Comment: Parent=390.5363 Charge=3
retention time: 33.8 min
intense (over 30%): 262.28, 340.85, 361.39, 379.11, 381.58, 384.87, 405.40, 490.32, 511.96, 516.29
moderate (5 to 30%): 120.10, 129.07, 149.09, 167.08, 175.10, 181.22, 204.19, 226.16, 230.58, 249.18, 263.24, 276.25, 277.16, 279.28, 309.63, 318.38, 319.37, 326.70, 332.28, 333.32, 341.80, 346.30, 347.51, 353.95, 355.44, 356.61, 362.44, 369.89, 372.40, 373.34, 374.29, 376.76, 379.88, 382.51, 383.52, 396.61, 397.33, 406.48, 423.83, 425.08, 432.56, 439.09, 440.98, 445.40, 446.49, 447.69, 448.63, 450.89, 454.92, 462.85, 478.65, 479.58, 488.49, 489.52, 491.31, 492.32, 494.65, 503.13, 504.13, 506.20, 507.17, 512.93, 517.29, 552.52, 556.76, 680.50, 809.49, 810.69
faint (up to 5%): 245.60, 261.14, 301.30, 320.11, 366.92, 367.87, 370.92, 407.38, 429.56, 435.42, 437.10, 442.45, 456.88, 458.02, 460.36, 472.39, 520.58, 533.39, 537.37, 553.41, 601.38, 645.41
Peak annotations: 262.28 -> y_2 | 361.39 -> y_3 | 490.32 -> y_4 | 383.52 -> y_6^2 | 511.96 -> y_8^2 | 276.25 -> b_2 | 552.52 -> b_4 | 680.50 -> b_5 | 340.85 -> b_5^2 | 809.49 -> b_6 | 454.92 -> b_7^2 | 405.40 -> b_3 or b_6^2 | 384.87 -> parent-H2O^3 | 362.44 -> y_3 M+1 | 491.31 -> y_4 M+1 | 553.41 -> b_4 M+1
Top candidate: FKEFQEVSR
Estimated confidence: 0.99
Formula: C53H80N14O16; Mass error: -0.5 ppm; Species: Mus musculus; Precursor neutral mass: 1168.587 Da

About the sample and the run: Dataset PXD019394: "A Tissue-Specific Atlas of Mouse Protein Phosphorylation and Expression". The biological material was derived from Mus musculus. Enzymatic digestion was performed using trypsin. Instrument used: LTQ Orbitrap. Fragmentation used: CID. Low-resolution MS/MS; allow 0.5 m/z on fragment masses.